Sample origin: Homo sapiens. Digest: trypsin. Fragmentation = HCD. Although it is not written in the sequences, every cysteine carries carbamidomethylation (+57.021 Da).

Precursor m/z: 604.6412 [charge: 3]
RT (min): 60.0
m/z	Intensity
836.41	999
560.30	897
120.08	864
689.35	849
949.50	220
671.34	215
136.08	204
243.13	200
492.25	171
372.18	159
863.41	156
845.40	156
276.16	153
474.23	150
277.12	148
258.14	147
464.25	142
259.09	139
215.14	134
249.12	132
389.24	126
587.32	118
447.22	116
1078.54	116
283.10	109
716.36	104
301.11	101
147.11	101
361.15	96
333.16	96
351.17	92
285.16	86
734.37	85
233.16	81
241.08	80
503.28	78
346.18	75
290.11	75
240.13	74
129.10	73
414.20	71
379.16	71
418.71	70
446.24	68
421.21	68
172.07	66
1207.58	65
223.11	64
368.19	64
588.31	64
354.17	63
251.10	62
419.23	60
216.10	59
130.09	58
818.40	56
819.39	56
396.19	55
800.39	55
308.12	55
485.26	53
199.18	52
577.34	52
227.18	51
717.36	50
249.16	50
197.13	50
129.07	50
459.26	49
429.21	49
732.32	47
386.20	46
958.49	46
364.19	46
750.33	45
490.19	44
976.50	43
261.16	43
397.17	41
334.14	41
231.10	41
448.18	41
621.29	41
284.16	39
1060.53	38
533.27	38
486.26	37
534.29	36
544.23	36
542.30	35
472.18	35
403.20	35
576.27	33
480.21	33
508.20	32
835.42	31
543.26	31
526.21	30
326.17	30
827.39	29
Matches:
1. AGSYLLEELFEGNLEK (very strong)
Chemical formula: C82H126N18O28
Precursor mass error: +1.6 ppm
Bonds covered: 14 of 15
Neutral mass: 1810.902 Da
Marked peaks:
imm(F)	120.08
b2	129.07
y1-H2O	129.10
y1-NH3	130.09
imm(Y)	136.08
y1	147.11
int(GN)	172.07
int(LL-CO)	199.18
int(LE-CO)	215.14
b3	216.10
int(SY-CO)	223.11
int(LL)	227.18
int(EE-CO)	231.10
int(LF-CO)	233.16
int(EE-H2O)	241.08
int(LE)	243.13
int(FE-CO)	249.12
int(SY)	251.10
y2-H2O	258.14
int(EE)	259.09
int(LF)	261.16
y2	276.16
int(FE)	277.12
int(EGN-H2O)	283.10
int(GNL)	285.16
int(GSY-H2O)	290.11
int(EGN)	301.11
int(GSY)	308.12
int(SYL-H2O)	346.18
a4	351.17
int(LEE-H2O)	354.17
b4-H2O	361.15
int(SYL)	364.19
int(LEE)	372.18
b4	379.16
y3	389.24
int(EGNL)	414.20
y7^2	418.71
int(GSYL)	421.21
int(LFEG)	447.22
a5	464.25
b5-H2O	474.23
int(LLEE)	485.26
y4-NH3	486.26
b5	492.25
y4	503.28
y5-H2O	542.30
y5	560.30
b6-H2O	587.32
y6-H2O	671.34
y6	689.35
b7-H2O	716.36
b7	734.37
y7-H2O	818.40
y7-NH3	819.39
a8	835.42
y7	836.41
b8-H2O	845.40
b8	863.41
y8	949.50
b9-H2O	958.49
b9	976.50
y9-H2O	1060.53
y9	1078.54
y10	1207.58